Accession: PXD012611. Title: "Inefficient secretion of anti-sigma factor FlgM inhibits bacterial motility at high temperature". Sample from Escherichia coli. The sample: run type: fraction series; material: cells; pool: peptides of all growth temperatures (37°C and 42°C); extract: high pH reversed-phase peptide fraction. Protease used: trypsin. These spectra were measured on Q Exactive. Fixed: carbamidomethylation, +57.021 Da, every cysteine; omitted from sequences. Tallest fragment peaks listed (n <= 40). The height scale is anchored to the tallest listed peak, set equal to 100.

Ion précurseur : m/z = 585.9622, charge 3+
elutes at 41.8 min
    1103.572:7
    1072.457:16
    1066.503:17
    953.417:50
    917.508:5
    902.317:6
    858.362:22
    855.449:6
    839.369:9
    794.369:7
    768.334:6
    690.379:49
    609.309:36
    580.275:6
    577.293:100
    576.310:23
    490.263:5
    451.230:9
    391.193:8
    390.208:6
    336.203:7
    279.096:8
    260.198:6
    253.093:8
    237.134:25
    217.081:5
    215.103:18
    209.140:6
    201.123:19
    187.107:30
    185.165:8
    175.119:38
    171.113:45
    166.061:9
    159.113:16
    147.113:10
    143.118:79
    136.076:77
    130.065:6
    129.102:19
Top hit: AVVMDHDANIISVSQ(deam)R - 0.95
Mods: deamidation on Q15
Chemical formula: C73H122N22O26S
Error: +1.5 ppm
Cleavages seen: 10 of 15
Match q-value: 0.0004
Source protein: Glycerol kinase (glpK, P0A6F4)
Protein positions: 19-34
Precursor neutral mass: 1754.865 Da
Order taken from the database: A1-V2, V3-H6, S14-Q15
Fragment matches: y5 = 577.293, a2 = 143.118, b9 = 953.417, y6 = 690.379, b2 = 171.113, y1 = 175.119, int. SV = 187.107, int. IS = 201.123, b10 = 1066.503, int. SV-CO = 159.113, b8 = 839.369, y3 = 391.193, int. DH = 253.093, y10 = 1103.572, b7 = 768.334, y4 = 490.263, y8 = 917.508, int. SQ(deam) = 217.081